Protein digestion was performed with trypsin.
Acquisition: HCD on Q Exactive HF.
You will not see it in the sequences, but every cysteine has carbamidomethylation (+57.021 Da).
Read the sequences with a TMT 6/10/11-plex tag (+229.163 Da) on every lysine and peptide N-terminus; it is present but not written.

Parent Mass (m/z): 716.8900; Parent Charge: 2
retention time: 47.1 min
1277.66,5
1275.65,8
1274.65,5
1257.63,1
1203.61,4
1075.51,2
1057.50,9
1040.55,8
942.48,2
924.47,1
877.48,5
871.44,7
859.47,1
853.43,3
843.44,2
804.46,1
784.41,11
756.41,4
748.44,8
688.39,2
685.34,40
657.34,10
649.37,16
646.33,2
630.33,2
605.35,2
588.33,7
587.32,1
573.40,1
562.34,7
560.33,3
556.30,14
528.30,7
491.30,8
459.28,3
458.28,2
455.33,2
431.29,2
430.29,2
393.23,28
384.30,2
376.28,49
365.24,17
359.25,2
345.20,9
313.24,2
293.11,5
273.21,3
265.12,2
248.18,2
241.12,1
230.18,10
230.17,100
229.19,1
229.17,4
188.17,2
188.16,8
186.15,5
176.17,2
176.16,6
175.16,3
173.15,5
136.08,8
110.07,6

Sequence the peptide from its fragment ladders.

The precursor's neutral mass is 1431.765 Da, given m/z 716.8900 and charge 2+.

y series from the C-terminal end, starting value H2O + H+ (19.018):
y1 376.28: +357.26 = K(+229.16)
y2 491.30: +115.02 = D
y3 562.34: +71.04 = A
y4 649.37: +87.03 = S
y5 748.44: +99.07 = V
y6 877.48: +129.04 = E
y7 1040.55: +163.07 = Y
How far from the last y ion to MH+? 392.22 = Y with the terminal +229.16

b series, N-terminal end first, starting from the mass of a proton (1.007):
b1 393.23: +392.22 = Y with the terminal +229.16
b2 556.30: +163.07 = Y
b3 685.34: +129.04 = E
b4 784.41: +99.07 = V
b5 871.44: +87.03 = S
b6 942.48: +71.04 = A
b7 1057.50: +115.02 = D
Interval from the last b ion to the full peptide (MH+ less H2O): 357.26 = K(+229.16)

Result: YYEVSADK, 1431.765 Da (calculated).

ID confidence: 0.99
Interpreted peaks: 230.17 = tag ion, 376.28 = y1, 685.34 = b3, 393.23 = b1, 365.24 = a1, 649.37 = y4, 556.30 = b2, 784.41 = b4, 657.34 = a3, 1057.50 = b7, 748.44 = y5, 1040.55 = y7, 136.08 = imm(Y), 491.30 = y2, 871.44 = b5, 562.34 = y3, 528.30 = a2, 877.48 = y6, 293.11 = internal-YE, 756.41 = a4, 853.43 = b5-H2O, 942.48 = b6, 359.25 = y1-NH3, 265.12 = internal-YE-CO, 843.44 = a5, 859.47 = y6-H2O, 924.47 = b6-H2O